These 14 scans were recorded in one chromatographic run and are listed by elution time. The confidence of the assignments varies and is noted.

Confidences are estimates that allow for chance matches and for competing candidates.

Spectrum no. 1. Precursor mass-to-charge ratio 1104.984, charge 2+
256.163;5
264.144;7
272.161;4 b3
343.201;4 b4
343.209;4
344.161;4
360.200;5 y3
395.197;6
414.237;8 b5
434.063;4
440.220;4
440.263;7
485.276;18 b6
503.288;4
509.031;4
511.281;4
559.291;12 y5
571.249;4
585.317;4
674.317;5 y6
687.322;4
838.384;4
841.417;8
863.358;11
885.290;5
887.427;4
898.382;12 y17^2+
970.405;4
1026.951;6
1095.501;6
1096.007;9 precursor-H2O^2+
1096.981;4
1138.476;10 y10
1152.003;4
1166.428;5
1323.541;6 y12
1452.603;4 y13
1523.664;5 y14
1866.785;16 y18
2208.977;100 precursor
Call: SALAAANSAQ[Deamidated]GQGDEYDQAANR
Match confidence: highly likely
Other contenders: SALAAANSAQGQ[Deamidated]GDEYDQAANR [less likely]
Modifications: deamidation on Q10; Elemental formula: C88H137N29O38; Share of listed intensity explained: 64%; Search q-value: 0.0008; Order not fixed by the main ion series: S1-L3, N7-S8, G11-Q12, G13-Y16, Q18-A19, A20-R22

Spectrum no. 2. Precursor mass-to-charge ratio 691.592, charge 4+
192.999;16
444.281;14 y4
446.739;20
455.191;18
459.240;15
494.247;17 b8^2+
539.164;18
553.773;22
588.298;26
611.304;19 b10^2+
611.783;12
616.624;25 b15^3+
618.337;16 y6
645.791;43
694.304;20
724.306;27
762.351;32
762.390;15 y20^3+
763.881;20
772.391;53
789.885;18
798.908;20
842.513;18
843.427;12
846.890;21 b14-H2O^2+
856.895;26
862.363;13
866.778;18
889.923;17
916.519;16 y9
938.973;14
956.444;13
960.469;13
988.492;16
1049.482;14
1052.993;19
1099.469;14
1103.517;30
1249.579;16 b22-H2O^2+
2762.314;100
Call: ADYEKH[Oxidation]KVYAC[Carbamidomethyl]EVTHQGLSSPVTK
Match confidence: less likely

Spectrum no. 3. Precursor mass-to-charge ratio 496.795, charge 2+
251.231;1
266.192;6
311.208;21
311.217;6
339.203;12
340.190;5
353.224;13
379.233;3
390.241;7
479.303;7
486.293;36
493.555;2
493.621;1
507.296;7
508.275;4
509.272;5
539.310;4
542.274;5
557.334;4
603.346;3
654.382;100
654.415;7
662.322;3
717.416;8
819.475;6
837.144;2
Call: no peptide assigned

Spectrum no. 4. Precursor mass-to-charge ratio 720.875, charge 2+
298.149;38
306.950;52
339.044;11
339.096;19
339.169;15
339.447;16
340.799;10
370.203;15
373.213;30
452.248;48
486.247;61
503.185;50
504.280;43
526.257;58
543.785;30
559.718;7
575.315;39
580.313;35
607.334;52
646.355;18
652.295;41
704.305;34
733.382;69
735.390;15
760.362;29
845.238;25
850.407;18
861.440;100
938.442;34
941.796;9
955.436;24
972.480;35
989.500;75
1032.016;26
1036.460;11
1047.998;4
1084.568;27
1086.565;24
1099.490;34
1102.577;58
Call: no peptide assigned

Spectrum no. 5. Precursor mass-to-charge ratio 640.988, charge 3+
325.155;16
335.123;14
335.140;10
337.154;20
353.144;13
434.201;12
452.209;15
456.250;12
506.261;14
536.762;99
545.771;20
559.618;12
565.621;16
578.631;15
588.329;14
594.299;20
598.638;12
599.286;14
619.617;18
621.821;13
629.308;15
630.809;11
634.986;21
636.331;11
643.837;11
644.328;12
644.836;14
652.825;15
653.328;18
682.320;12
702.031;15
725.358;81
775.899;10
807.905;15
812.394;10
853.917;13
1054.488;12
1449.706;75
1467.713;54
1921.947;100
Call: unknown

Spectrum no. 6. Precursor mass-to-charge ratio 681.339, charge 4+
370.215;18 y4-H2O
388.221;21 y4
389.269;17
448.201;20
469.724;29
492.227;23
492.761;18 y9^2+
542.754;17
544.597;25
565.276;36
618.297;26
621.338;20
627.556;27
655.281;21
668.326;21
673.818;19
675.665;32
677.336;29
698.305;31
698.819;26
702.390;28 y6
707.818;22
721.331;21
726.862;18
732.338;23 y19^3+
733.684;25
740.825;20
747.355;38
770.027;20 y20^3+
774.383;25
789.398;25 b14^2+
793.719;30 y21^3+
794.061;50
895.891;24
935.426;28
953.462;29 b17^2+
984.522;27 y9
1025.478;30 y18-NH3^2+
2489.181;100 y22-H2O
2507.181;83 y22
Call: TLQAIQYHAEHGEVC[Carbamidomethyl]PANWKPGSK with an M+1 precursor
Match confidence: highly likely
Modifications: carbamidomethylation on C15; Elemental formula: C120H181N35O36S; Share of listed intensity explained: 40%; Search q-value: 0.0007; Order not fixed by the main ion series: T1-L2, Q6-V14, P16-A17, W19-K20, P21-K24

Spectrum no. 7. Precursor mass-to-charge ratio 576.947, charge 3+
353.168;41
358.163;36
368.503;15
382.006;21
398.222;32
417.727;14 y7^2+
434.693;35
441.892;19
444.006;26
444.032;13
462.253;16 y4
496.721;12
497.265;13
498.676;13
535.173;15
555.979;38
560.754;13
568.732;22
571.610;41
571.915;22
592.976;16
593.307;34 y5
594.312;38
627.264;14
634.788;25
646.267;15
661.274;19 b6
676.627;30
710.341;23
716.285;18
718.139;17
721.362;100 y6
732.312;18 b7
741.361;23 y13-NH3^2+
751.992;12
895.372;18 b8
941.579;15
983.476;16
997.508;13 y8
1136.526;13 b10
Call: DDSKNTAYLQMN[Deamidated]SLK
Match confidence: more likely than not

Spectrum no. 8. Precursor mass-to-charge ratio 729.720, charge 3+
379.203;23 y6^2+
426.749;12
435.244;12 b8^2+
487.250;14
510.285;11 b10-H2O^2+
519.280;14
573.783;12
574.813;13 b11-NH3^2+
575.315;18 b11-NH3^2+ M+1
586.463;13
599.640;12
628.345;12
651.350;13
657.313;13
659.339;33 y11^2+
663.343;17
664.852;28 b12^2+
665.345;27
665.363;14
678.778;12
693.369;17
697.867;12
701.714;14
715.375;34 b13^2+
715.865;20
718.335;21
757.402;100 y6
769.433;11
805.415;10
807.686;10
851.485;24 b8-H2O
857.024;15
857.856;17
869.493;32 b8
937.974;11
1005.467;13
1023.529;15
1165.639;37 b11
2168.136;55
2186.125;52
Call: LAQRPTTTPAQYTPWTPTR with an M+1 precursor
Match confidence: about even

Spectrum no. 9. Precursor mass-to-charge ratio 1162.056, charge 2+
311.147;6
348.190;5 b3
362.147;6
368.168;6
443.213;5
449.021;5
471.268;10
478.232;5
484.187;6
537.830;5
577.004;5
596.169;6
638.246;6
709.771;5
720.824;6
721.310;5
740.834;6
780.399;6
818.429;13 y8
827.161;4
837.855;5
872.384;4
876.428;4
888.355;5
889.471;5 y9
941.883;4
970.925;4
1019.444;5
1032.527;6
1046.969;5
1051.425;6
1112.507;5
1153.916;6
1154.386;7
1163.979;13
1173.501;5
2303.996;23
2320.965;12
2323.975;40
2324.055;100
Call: TFVEVDEN[Deamidated]GTQAAAATGAVVSER
Match confidence: about even

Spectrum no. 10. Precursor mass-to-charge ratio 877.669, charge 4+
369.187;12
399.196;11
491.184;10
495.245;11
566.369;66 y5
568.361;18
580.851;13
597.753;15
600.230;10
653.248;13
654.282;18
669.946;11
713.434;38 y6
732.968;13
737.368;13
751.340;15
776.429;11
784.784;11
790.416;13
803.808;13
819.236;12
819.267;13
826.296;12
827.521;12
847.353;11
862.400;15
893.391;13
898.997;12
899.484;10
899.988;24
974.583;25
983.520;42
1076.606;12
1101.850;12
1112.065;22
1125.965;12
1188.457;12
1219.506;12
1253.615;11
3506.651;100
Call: IVPRN[Deamidated]C[Carbamidomethyl]GGDC[Carbamidomethyl]KPC[Carbamidomethyl]IC[Carbamidomethyl]TGSEVSSVFIFPPKPK
Match confidence: less likely
Other contenders: IVPRNC[Carbamidomethyl]GGDC[Carbamidomethyl]KPC[Carbamidomethyl]IC[Carbamidomethyl]TGSEVSSVFIFPPKPK with an M+1 precursor [less likely]

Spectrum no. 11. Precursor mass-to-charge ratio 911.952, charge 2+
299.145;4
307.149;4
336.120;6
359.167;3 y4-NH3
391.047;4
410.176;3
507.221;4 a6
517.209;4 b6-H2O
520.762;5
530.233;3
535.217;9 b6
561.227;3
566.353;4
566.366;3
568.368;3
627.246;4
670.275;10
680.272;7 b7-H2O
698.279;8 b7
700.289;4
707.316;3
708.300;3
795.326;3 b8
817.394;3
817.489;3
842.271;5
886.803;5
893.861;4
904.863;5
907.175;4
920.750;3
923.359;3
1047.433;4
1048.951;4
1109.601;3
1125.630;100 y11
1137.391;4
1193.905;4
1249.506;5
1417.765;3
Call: YAN[Deamidated]GGAYPPDLTLISGGR
Match confidence: about even

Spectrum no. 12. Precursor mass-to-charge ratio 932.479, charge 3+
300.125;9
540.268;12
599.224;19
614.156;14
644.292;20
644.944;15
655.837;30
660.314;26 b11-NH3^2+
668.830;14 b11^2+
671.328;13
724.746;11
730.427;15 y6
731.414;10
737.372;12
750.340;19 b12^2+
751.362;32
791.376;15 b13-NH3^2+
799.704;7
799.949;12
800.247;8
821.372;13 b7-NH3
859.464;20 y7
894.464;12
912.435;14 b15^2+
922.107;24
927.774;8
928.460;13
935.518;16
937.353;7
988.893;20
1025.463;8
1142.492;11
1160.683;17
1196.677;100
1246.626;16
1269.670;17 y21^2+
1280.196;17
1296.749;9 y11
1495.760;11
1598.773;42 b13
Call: EQPEKEPELQQYVPQLQ[Deamidated]NNTILR
Match confidence: less likely
Other contenders: EQPEKEPELQQYVPQLQNN[Deamidated]TILR [less likely]; EQPEKEPELQQYVPQLQN[Deamidated]NTILR [less likely]

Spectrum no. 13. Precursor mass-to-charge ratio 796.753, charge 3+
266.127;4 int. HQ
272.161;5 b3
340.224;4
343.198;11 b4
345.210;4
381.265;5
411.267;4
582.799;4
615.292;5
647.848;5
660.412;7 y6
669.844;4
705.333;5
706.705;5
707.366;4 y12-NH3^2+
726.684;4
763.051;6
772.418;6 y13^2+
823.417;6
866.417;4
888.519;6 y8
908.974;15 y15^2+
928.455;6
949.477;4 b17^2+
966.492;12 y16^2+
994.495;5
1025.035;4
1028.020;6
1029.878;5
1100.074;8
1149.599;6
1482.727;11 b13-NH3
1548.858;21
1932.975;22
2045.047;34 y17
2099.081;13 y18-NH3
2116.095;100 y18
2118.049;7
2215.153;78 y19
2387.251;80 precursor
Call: TAVALDC[Carbamidomethyl]ILHQNYLN[Deamidated]GLTNKK with an M+1 precursor
Match confidence: more likely than not

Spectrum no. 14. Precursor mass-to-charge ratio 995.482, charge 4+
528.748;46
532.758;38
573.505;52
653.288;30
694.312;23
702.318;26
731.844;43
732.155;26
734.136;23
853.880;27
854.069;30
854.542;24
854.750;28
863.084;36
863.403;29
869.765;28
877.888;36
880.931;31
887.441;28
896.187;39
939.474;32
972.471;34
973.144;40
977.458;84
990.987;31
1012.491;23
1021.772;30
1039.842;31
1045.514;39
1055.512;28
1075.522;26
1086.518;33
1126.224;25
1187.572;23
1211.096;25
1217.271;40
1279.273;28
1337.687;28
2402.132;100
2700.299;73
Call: unassigned

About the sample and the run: Protein digestion was performed with trypsin. What were the spectra measured on? Q Exactive.